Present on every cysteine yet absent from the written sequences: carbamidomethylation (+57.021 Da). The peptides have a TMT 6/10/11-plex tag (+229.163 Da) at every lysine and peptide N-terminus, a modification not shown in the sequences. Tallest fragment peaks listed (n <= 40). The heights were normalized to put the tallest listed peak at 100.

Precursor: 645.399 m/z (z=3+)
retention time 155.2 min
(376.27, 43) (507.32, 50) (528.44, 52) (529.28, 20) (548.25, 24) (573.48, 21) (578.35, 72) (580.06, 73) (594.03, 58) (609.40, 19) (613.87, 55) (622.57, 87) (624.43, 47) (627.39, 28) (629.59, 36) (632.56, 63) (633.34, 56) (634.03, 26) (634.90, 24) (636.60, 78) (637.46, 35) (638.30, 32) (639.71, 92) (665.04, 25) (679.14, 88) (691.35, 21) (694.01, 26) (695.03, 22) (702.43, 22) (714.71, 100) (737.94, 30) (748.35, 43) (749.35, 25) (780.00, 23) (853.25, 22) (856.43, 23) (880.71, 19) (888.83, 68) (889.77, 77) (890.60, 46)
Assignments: 376.27 [y1 +K]; 507.32 [y2 +M]; 578.35 [y3 +A]; 691.35 [y4 +L]; 748.35 [y5 +G]; 528.44 [b6 2+]; 594.03 [b7 2+ +M]; 622.57 [b8 2+ +G]; 679.14 [b9 2+ +L]; 714.71 [b10 2+ +A]; 780.00 [b11 2+ +M]; 639.71 [p-H2O 3+]; 749.35 [y5 isotope]
Candidates:
1. LKIAGNMGLAMK: 99%
Matched intensity: 43%
Bonds covered: 6 of 11
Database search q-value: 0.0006
Neutral mass: 1933.175 Da

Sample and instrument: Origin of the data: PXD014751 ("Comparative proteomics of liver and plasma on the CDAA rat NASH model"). Derived from Rattus norvegicus. Cleavage enzyme: trypsin. Peptides were fragmented with CID and the spectra were recorded on Orbitrap Fusion Lumos. Expect fragment mass errors of up to 0.5 m/z.